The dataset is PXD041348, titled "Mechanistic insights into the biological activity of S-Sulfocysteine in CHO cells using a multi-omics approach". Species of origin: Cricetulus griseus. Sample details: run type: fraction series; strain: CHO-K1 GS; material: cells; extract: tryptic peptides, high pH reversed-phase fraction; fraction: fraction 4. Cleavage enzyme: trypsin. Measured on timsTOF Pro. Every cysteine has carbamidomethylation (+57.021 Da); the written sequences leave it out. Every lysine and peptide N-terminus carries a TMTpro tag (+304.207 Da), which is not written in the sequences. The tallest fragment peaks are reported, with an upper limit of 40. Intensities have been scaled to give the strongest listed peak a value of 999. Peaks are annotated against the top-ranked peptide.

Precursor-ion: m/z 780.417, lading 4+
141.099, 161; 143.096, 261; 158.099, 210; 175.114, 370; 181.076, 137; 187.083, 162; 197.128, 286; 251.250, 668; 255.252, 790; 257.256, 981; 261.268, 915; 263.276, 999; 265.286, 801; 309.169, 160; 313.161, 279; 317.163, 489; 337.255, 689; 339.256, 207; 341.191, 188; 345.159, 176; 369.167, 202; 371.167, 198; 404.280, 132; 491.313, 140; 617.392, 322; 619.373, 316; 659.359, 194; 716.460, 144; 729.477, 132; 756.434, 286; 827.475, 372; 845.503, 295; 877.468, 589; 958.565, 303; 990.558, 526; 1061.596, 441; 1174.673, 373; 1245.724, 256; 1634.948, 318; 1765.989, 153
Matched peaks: 756.434: y7 | 827.475: y8 | 491.313: b2 | 619.373: b3 | 877.468: b6 | 990.558: b7 | 1061.596: b8 | 1174.673: b9 | 1245.724: b10
Possible sequences: {"SVQSGNLALAASAAAVDAGMAMAGQSPVLR": "strong"}
Calculated mass: 3117.6235 Da
Matched intensity: 23%
Bond coverage: 9 of 29
Specificity: one end was not made by the enzyme